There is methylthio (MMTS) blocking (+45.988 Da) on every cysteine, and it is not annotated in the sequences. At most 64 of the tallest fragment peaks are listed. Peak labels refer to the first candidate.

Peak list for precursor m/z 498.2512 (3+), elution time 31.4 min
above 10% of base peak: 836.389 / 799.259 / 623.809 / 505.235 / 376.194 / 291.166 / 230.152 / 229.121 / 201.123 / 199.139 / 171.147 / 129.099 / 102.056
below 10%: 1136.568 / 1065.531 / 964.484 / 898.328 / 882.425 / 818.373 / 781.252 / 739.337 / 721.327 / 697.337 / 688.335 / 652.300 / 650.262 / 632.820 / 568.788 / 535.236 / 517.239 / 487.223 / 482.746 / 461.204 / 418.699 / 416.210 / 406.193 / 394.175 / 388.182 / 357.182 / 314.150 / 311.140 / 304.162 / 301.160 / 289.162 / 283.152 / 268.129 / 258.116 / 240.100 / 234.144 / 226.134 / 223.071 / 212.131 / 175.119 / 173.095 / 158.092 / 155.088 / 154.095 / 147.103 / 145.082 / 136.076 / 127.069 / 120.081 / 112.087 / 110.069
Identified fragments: 836.389 -> y8 | 201.123 -> a2 | 623.809 -> y12-H2O^2 | 229.121 -> b2 | 376.194 -> y4 | 102.056 -> Imm-E | 230.152 -> TK internal | 505.235 -> y5 | 739.337 -> y7 | 482.746 -> y9^2 | 1065.531 -> y10 | 568.788 -> y11^2 | 120.081 -> Imm-F | 418.699 -> y8^2 | 652.300 -> y6 | 964.484 -> y9 | 818.373 -> y8-H2O | 697.337 -> y13^2 | 175.119 -> y1 | 688.335 -> y13-H2O^2 | 289.162 -> y3 | 632.820 -> y12^2 | 487.223 -> y5-H2O | 158.092 -> y1-NH3 | 1136.568 -> y11 | 461.204 -> PSFE internal | 721.327 -> y7-H2O | 112.087 -> Imm-R-NH3
Top hit: VEQATKPSFESGGR (confidence 0.99)
Mods: none; Molecular formula: C63H101N19O23; Monoisotopic mass: 1491.7318 Da; Error: +0.0 ppm; Intensity explained: 52%; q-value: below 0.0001

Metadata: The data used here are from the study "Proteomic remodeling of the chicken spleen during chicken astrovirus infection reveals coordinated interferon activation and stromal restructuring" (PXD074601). Organism of origin: Gallus gallus. Sample conditions: strain: specific-pathogen-free White Leghorn; material: spleen; time: 4 days post-infection. Peptides were generated by digestion with trypsin. The data come from Q Exactive.